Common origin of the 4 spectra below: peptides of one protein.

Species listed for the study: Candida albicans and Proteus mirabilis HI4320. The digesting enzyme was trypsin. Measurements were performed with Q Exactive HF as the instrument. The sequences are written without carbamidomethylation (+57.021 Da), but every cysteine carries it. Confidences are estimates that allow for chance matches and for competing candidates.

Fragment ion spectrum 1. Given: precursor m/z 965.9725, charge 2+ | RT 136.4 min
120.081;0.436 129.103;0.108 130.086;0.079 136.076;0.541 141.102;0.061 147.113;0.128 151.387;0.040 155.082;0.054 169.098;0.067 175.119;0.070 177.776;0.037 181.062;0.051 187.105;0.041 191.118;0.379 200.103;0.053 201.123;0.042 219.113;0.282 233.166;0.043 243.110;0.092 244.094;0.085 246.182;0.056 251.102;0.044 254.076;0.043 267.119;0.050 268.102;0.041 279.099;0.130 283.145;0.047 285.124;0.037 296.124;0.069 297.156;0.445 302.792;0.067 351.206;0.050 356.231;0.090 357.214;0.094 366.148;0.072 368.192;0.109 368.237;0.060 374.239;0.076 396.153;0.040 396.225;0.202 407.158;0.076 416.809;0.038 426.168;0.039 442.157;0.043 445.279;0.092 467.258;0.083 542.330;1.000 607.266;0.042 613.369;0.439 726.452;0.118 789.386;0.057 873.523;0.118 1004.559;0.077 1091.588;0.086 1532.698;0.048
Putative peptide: AFYDQNTSMFIAPAQVK
Chance of being right: 0.99
Matched peaks: imm. F at 120.08, y1-H2O at 129.10, y1-NH3 at 130.09, imm. Y at 136.08, int. AP-CO at 141.10, y1 at 147.11, int. AP at 169.10, a2 at 191.12, int. AQ at 200.10, b2 at 219.11, int. QN at 243.11, int. DQ at 244.09, y2 at 246.18, int. YD-CO at 251.10, int. YD at 279.10, int. PAQ at 297.16, y3-H2O at 356.23, y3-NH3 at 357.21, int. SMF at 366.15, int. APAQ at 368.19, y3 at 374.24, int. PAQV at 396.23, int. YDQ at 407.16, int. FYD at 426.17, y4 at 445.28, y5 at 542.33, y6 at 613.37, y7 at 726.45, y8 at 873.52, y9 at 1004.56, y10 at 1091.59

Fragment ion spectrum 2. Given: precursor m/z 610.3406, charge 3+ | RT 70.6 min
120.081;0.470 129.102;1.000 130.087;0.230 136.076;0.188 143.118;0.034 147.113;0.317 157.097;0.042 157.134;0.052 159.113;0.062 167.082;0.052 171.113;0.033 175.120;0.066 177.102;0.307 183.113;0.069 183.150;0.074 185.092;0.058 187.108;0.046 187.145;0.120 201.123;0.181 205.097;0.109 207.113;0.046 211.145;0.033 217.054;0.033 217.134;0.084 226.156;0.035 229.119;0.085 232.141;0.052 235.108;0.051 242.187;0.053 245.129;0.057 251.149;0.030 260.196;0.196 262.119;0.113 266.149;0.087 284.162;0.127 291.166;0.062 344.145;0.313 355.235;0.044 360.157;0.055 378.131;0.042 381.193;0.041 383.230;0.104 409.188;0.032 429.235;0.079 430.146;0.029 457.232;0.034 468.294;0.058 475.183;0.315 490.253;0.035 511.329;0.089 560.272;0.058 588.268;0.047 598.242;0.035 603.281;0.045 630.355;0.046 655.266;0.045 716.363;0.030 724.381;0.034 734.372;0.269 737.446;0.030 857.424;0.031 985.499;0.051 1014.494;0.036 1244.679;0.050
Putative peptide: LDDIKPSVVKPFDDIK
Chance of being right: 0.99
Matched peaks: imm. F at 120.08, y1-H2O at 129.10, y1-NH3 at 130.09, y1 at 147.11, a2 at 201.12, b2 at 229.12, y2-H2O at 242.19, y2 at 260.20, b5-H2O(2+) at 284.16, b3 at 344.15, int. PFD at 360.16, int. FDD at 378.13, int. PSVV at 383.23, a4 at 429.24, b4 at 457.23, int. PFDD at 475.18, y4 at 490.25, int. PFDDI at 588.27, y6-H2O at 716.36, y6 at 734.37, y11 at 1244.68

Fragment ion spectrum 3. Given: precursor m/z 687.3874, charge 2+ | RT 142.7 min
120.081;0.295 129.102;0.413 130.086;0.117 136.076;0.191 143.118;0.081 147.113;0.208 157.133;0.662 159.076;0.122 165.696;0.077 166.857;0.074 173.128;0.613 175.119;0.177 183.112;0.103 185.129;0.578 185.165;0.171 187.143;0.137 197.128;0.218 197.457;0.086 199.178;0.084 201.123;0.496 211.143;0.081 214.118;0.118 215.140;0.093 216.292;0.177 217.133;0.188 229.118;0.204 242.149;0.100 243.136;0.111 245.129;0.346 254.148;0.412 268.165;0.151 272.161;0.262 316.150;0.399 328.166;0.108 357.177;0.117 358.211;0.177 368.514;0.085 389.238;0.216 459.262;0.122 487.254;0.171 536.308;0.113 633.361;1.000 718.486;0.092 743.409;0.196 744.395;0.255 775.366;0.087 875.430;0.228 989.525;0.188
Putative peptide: LASLDIQPFLEK
Chance of being right: 0.99
Matched peaks: imm. F at 120.08, y1-H2O at 129.10, y1-NH3 at 130.09, y1 at 147.11, a2 at 157.13, int. AS at 159.08, int. SL-CO at 173.13, int. SL-H2O at 183.11, b2 at 185.13, int. SL at 201.12, int. LE-CO at 215.14, int. PF-CO at 217.13, int. LD at 229.12, int. IQ at 242.15, int. LE at 243.14, int. PF at 245.13, b3-H2O at 254.15, b3 at 272.16, int. SLD at 316.15, int. DIQ at 357.18, int. PFL at 358.21, y3 at 389.24, int. PFLE at 487.25, y4 at 536.31, y5 at 633.36, y6-H2O at 743.41, y6-NH3 at 744.40, y8 at 989.53

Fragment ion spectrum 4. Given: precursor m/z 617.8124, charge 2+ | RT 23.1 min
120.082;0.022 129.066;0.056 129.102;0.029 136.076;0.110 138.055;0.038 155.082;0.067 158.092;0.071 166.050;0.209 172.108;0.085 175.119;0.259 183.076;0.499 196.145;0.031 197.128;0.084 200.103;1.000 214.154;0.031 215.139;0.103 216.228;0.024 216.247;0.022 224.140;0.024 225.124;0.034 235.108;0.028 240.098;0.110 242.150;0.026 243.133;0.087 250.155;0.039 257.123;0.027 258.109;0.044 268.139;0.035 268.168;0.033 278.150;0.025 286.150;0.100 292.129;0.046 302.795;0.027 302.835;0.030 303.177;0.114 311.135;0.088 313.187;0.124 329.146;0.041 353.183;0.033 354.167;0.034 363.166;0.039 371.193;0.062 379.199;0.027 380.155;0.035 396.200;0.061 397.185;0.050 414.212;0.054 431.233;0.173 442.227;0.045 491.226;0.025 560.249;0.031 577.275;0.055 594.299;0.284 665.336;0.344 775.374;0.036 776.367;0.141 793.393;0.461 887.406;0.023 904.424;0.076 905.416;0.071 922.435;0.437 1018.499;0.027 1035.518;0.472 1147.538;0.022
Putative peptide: AQLEQAYQQR
Chance of being right: 0.99
Matched peaks: imm. Y at 136.08, y1-NH3 at 158.09, a2 at 172.11, y1 at 175.12, b2-NH3 at 183.08, b2 at 200.10, int. QL-CO at 214.15, int. LE-CO at 215.14, int. LE-H2O at 225.12, int. AY at 235.11, int. EQ-H2O at 240.10, int. QL at 242.15, int. LE at 243.13, int. QQ at 257.12, int. EQ at 258.11, y2-NH3 at 286.15, int. YQ at 292.13, y2 at 303.18, int. EQA-H2O at 311.14, b3 at 313.19, int. EQA at 329.15, int. QLE-H2O at 353.18, int. QAY at 363.17, int. QLE at 371.19, y3-NH3 at 414.21, y3 at 431.23, b4 at 442.23, int. QAYQ at 491.23, y4-NH3 at 577.28, y4 at 594.30, y5 at 665.34, y6-NH3 at 776.37, y6 at 793.39, y7-H2O at 904.42, y7-NH3 at 905.42, y7 at 922.44, y8-NH3 at 1018.50, y8 at 1035.52

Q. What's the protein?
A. Periplasmic chaperone PpiD (ppiD, B4EU57, Proteus mirabilis).

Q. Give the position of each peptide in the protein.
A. AQLEQAYQQR (53-62), LASLDIQPFLEK (195-206), AFYDQNTSMFIAPAQVK (216-232), LDDIKPSVVKPFDDIK (355-370).

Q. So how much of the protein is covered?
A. Coverage = 55/625 residues = 9%.